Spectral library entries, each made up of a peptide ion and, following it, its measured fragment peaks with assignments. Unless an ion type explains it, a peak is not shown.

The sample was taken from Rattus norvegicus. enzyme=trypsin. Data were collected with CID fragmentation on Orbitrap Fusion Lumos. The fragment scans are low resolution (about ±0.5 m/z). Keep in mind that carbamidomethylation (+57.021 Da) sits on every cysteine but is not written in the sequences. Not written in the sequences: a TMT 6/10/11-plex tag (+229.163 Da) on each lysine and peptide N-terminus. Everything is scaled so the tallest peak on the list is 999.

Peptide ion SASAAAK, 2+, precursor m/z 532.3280
1) 289.21, 72 "a1"
2) 317.22, 213 "b1"
3) 360.19, 95 "a2"
4) 376.25, 379 "y1"
5) 388.21, 350 "b2"
6) 447.32, 386 "y2"
7) 475.22, 292 "b3"
8) 518.35, 497 "y3"
9) 523.32, 999 "precursor-H2O 2+"
10) 546.28, 260 "b4"
11) 589.37, 396 "y4"
12) 617.32, 373 "b5"
13) 618.25, 40 "b5 iso1"
14) 676.39, 581 "y5"
15) 677.35, 41 "y5 iso1"
16) 688.43, 253 "b6"
17) 747.41, 383 "y6"
Probability: 0.99